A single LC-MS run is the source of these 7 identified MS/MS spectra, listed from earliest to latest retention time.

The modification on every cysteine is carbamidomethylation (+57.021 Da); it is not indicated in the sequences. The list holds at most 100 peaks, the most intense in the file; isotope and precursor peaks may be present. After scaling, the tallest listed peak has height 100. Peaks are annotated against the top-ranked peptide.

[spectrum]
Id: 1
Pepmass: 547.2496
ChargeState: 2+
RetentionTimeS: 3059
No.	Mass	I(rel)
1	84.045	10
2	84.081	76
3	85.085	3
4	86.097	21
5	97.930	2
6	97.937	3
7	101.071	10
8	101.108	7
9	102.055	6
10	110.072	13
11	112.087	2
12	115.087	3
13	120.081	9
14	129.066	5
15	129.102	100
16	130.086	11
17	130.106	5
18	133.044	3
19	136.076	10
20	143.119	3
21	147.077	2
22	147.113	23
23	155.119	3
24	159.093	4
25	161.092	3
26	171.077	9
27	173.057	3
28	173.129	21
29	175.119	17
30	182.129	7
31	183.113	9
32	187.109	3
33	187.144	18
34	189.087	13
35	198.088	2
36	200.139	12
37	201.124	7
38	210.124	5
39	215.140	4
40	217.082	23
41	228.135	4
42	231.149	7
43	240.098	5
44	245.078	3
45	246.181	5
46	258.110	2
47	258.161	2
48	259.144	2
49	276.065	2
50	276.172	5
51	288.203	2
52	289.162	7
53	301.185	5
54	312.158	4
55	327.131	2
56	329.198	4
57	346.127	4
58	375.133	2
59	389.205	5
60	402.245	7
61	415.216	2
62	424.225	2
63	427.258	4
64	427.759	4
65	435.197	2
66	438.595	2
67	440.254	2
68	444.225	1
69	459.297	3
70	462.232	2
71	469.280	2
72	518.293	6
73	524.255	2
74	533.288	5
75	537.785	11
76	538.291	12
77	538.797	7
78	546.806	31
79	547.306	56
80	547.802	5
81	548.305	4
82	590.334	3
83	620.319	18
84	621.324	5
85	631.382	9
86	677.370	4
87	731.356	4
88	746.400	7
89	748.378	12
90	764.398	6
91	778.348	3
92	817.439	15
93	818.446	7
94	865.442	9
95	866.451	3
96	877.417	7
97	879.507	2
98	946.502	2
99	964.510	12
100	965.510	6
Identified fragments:
217.082: b(2)
86.097: immonium L/I
620.319: y(5)
175.119: y(1)
189.087: a(2)
748.378: y(6)
84.045: immonium E-H2O
101.071: immonium Q
402.245: y(3)
289.162: y(2)
877.417: y(7)
102.055: immonium E
533.288: y(4)
621.324: y(5) M+1
346.127: b(3)
731.356: y(6)-NH3
112.087: immonium R-NH3
Best candidate: TDEQSMLNR
Match confidence: 99%
Other contenders: -
Calculated monoisotopic mass: 1092.4870 Da; Mass error: -2.1 ppm; Protein's organism: Nematostella vectensis

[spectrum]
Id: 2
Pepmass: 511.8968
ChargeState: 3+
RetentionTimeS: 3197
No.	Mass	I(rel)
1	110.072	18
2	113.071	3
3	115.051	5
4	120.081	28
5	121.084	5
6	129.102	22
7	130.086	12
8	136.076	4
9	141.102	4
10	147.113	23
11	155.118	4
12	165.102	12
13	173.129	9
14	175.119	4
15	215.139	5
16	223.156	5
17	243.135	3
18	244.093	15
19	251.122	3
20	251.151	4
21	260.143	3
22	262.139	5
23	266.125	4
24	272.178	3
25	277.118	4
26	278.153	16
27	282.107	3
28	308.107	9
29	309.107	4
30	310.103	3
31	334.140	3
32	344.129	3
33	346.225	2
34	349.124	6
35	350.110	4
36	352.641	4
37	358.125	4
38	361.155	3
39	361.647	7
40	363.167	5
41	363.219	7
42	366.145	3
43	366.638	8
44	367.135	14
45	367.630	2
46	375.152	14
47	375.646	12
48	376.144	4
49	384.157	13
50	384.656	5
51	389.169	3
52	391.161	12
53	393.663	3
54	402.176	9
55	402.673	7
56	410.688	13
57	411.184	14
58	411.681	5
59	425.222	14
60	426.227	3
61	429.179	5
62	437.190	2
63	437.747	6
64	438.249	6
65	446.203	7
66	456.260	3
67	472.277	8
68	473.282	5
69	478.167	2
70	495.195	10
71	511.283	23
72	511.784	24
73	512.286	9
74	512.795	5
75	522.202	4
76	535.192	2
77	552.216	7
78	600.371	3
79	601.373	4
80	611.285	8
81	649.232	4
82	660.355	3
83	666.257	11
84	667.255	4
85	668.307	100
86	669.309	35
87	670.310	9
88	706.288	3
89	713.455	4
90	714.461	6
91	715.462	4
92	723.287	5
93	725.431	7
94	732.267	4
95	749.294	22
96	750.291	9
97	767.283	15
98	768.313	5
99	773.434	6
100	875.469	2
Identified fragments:
668.307: y(6)
669.309: y(6) M+1
120.081: immonium F
147.113: y(1)
129.102: y(1)-H2O
749.294: b(7)-H2O
110.072: immonium H
278.153: y(2)
244.093: GGE internal
425.222: y(3)
375.152: b(7)-H2O^2+
367.135: b(3)
384.157: b(7)^2+
375.646: b(7)-NH3^2+
391.161: GGEF internal
130.086: y(1)-NH3
666.257: b(6)
495.195: b(4)
670.310: y(6) M+2
750.291: b(7)-H2O M+1
611.285: y(5)
552.216: b(5)
349.124: b(3)-H2O
115.051: GG internal
121.084: immonium F M+1
384.656: b(7)^2+ M+1
667.255: b(6) M+1
266.125: HQ internal
649.232: b(6)-NH3
350.110: b(3)-NH3
277.118: EF internal
426.227: y(3) M+1
260.143: y(2)-H2O
334.140: GEF internal
478.167: b(4)-NH3
437.190: NHQG internal
535.192: b(5)-NH3
Best candidate: DNHQGNTVGGEFMK
Match confidence: 99%
Other contenders: -
Calculated monoisotopic mass: 1532.6678 Da; Mass error: +0.5 ppm; Protein's organism: Nematostella vectensis

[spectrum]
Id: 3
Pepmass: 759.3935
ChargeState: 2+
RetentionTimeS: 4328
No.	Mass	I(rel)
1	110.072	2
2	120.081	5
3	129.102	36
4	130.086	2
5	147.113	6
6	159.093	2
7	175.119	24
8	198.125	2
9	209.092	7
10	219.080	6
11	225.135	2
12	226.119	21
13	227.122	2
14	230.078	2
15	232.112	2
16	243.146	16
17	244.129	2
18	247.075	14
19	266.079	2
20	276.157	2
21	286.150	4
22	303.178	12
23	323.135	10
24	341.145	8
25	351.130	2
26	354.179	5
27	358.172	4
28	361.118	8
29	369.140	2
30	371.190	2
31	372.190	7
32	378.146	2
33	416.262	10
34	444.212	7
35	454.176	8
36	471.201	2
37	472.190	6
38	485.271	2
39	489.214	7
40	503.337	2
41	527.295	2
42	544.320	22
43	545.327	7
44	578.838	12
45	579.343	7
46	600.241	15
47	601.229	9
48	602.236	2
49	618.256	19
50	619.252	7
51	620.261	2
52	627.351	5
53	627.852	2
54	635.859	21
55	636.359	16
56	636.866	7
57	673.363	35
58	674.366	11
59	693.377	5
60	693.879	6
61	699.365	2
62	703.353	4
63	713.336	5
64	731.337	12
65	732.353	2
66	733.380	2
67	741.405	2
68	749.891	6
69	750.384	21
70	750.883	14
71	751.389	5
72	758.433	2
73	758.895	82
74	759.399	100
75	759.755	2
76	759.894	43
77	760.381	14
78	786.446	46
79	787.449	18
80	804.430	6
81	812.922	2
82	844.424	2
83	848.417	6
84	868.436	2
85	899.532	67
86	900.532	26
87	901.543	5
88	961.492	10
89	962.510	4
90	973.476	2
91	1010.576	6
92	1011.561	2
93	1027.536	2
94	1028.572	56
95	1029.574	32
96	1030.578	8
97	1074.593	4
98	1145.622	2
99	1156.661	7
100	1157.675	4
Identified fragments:
759.399: parent^2+
759.894: parent^2+ M+1
175.119: y(1)
226.119: b(3)-H2O
750.384: parent-H2O^2+
750.883: parent-H2O^2+ M+1
961.492: y(8)
444.212: b(5)
848.417: y(7)
751.389: parent-H2O^2+ M+2
1074.593: y(9)
244.129: b(3)
1145.622: y(10)
227.122: b(3)-H2O M+1
733.380: y(6)
503.337: y(4)
Best candidate: SGVEAIIDDDVTKR
Match confidence: 90%
Other contenders: -
Calculated monoisotopic mass: 1516.7733 Da; Mass error: -0.6 ppm; Protein's organism: Nematostella vectensis

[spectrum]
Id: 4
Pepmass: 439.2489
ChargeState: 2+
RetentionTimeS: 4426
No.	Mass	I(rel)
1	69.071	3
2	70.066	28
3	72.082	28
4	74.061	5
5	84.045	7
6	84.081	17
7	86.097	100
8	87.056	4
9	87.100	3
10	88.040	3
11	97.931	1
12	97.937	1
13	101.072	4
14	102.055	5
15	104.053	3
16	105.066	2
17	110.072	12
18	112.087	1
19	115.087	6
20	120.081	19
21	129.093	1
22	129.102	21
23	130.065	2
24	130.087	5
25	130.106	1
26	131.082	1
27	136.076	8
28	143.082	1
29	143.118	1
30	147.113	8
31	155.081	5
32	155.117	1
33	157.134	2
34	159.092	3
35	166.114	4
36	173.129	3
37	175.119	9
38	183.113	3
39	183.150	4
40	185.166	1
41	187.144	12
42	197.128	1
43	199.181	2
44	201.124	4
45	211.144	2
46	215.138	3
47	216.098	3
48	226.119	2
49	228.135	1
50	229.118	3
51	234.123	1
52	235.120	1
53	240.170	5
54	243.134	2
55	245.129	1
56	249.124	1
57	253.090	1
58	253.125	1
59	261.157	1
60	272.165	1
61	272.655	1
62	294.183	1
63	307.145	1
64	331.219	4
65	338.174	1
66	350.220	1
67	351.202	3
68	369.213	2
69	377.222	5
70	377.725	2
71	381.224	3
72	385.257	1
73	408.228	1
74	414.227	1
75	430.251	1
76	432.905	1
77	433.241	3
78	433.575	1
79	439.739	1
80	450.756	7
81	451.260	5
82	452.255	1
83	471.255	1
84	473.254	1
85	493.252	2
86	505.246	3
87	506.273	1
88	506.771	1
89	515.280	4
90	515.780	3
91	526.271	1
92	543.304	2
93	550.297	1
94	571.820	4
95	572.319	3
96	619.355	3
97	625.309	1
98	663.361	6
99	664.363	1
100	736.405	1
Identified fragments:
86.097: immonium L/I
120.081: immonium F
187.144: a(2)
175.119: y(1)
663.361: y(7)
74.061: a(1)
215.138: b(2)
87.100: immonium L/I M+1
493.252: y(5)
197.128: b(2)-H2O
664.363: y(7) M+1
272.165: b(3)
228.135: GIG internal
112.087: immonium R-NH3
430.251: parent-H2O^2+
Best candidate: TLGIGGFGR
Match confidence: 85%
Other contenders: -
Calculated monoisotopic mass: 876.4818 Da; Mass error: +1.7 ppm; Protein's organism: Nematostella vectensis

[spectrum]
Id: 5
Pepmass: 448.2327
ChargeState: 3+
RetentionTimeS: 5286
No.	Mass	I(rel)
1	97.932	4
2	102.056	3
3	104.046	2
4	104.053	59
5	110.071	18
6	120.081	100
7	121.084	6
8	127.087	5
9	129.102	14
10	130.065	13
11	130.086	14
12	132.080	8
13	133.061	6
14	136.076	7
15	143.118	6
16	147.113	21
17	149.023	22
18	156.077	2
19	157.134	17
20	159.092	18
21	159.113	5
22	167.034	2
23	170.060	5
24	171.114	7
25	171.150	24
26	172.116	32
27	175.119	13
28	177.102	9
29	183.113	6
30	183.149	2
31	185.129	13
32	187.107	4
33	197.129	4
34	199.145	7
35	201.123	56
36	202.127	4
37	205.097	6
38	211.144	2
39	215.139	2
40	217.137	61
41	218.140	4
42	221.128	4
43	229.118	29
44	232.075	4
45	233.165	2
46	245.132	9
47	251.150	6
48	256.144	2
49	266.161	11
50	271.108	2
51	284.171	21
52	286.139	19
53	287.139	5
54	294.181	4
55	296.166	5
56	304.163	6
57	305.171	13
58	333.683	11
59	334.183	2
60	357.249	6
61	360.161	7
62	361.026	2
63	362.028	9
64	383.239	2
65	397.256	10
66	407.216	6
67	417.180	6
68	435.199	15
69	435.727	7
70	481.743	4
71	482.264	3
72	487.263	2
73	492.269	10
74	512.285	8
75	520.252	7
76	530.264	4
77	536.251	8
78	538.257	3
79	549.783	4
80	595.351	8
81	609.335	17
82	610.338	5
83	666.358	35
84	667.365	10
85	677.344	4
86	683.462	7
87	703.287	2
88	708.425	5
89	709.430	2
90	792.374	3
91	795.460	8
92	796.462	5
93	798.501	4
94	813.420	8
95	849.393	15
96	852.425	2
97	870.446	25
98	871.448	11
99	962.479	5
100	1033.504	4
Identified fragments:
120.081: immonium F
217.137: a(2)
104.053: immonium M
201.123: LD-CO internal
666.358: y(6)
229.118: LD internal
870.446: y(8)
147.113: y(1)
284.171: y(2)
286.139: DLG internal
110.071: immonium H
609.335: y(5)
129.102: y(1)-H2O
130.086: y(1)-NH3
305.171: y(5)^2+
266.161: y(2)-H2O
871.448: y(8) M+1
333.683: y(6)^2+
667.365: y(6) M+1
397.256: y(3)
492.269: y(9)^2+
177.102: GF-CO internal
245.132: b(2)
813.420: y(7)
512.285: y(4)
171.114: LG internal
435.727: y(8)^2+
360.161: b(3)
205.097: GF internal
407.216: y(7)^2+
121.084: immonium F M+1
417.180: FGPD internal
251.150: IH internal
143.118: LG-CO internal
610.338: y(5) M+1
296.166: y(5)-H2O^2+
549.783: y(10)^2+
530.264: b(5)
218.140: a(2) M+1
202.127: LD-CO internal M+1
334.183: y(6)^2+ M+1
Best candidate: MLDLGFGPDIHK
Match confidence: 99%
Other contenders: -
Calculated monoisotopic mass: 1341.6751 Da; Mass error: +0.9 ppm
Looks chimeric with: VVLALGDYMHVK (3+, m/z 448.92): b(2) 199.145, y(3) 383.239, y(5) 677.344, y(6) 792.374, y(7) 849.393, y(8) 962.479

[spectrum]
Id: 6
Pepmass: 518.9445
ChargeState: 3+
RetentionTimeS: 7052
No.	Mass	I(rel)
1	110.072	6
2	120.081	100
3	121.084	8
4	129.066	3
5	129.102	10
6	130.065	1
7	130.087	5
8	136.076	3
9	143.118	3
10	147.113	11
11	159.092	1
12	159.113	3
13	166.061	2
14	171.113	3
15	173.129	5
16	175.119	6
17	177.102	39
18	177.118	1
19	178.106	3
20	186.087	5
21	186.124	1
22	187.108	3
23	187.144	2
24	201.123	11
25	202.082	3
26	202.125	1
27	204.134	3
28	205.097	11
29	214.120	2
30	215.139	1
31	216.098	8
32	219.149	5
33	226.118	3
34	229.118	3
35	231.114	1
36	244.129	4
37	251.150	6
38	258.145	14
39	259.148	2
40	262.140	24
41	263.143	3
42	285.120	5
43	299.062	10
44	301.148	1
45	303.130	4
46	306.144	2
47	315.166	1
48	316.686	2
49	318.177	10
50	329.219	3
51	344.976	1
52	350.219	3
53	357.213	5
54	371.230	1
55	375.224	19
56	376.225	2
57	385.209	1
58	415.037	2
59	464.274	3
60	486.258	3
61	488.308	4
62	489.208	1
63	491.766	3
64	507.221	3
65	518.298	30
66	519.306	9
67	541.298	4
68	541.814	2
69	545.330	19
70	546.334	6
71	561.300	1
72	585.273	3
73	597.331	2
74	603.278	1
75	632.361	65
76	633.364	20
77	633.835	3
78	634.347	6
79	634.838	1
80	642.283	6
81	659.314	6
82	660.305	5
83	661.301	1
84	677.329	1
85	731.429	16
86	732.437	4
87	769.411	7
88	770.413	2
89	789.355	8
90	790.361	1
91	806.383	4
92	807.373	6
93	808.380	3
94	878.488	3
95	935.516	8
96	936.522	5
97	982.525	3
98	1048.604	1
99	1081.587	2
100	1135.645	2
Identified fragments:
120.081: immonium F
632.361: y(6)
177.102: a(2)
262.140: y(2)
633.364: y(6) M+1
375.224: y(3)
545.330: y(5)
731.429: y(7)
258.145: SLG internal
201.123: SL internal
147.113: y(1)
205.097: b(2)
129.102: y(1)-H2O
216.098: TN internal
935.516: y(9)
121.084: immonium F M+1
807.373: b(8)-NH3
659.314: b(7)-H2O
546.334: y(5) M+1
936.522: y(9) M+1
285.120: TNS-H2O internal
660.305: b(7)-NH3
173.129: SL-CO internal
130.087: y(1)-NH3
357.213: y(3)-H2O
806.383: b(8)-H2O
244.129: y(2)-H2O
732.437: y(7) M+1
303.130: TNS internal
488.308: y(4)
187.108: VS internal
229.118: ID internal
507.221: b(5)
263.143: y(2) M+1
202.082: NS internal
159.113: VS-CO internal
143.118: LG-CO internal
178.106: a(2) M+1
808.380: b(8)-NH3 M+1
171.113: LG internal
306.144: b(3)
376.225: y(3) M+1
1135.645: y(11)
259.148: SLG internal M+1
316.686: y(6)^2+
489.208: b(5)-H2O
315.166: NSL internal
677.329: b(7)
1048.604: y(10)
371.230: SGII internal
603.278: b(6)-NH3
202.125: SL internal M+1
Best candidate: GFTNSLGFVSGIIDK
Match confidence: 99%
Other contenders: -
Calculated monoisotopic mass: 1553.8090 Da; Mass error: +1.7 ppm; Protein's organism: Nematostella vectensis

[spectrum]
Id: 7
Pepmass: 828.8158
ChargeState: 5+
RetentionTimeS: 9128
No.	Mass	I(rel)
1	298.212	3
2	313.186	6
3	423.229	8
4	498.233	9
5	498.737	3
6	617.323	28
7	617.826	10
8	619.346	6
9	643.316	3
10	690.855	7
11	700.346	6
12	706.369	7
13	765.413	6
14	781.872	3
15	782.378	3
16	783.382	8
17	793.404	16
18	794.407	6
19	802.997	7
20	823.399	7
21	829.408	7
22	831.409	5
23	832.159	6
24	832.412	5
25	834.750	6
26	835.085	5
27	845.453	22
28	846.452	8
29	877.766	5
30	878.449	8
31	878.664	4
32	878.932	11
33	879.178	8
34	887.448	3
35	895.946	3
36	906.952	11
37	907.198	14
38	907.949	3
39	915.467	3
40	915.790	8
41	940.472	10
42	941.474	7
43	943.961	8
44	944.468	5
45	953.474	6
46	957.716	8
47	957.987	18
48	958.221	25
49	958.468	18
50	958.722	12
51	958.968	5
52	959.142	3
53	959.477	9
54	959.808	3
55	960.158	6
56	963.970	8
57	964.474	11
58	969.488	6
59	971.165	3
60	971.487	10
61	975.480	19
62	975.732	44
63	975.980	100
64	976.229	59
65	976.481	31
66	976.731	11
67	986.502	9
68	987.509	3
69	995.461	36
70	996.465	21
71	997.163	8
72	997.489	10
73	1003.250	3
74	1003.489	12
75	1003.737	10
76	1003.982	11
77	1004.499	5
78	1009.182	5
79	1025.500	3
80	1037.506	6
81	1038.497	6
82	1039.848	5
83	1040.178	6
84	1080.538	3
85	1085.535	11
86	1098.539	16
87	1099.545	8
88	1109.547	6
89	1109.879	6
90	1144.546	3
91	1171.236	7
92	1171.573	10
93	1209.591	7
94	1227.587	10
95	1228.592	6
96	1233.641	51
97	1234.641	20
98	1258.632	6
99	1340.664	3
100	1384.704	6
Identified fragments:
995.461: y(8)
996.465: y(8) M+1
964.474: y(16)^2+ M+1
1085.535: y(18)-NH3^2+
1227.587: y(10)-H2O
498.233: y(8)^2+
783.382: y(6)
963.970: y(16)^2+
313.186: b(3)
700.346: y(12)^2+
1228.592: y(10)-H2O M+1
1037.506: y(17)^2+
831.409: y(14)^2+
498.737: y(8)^2+ M+1
782.378: y(13)^2+ M+1
781.872: y(13)^2+
887.448: b(9)
Best candidate: LQAGFLGEAHELMLESLNLFHQVYGPLHPDIATCYR
Match confidence: 90%
Other contenders: -
Calculated monoisotopic mass: 4139.0397 Da; Mass error: +0.7 ppm; Protein's organism: Nematostella vectensis

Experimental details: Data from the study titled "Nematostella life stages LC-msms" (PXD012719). organism=Nematostella vectensis. Enzyme: trypsin. Fragmentation by HCD; spectra measured on Q Exactive.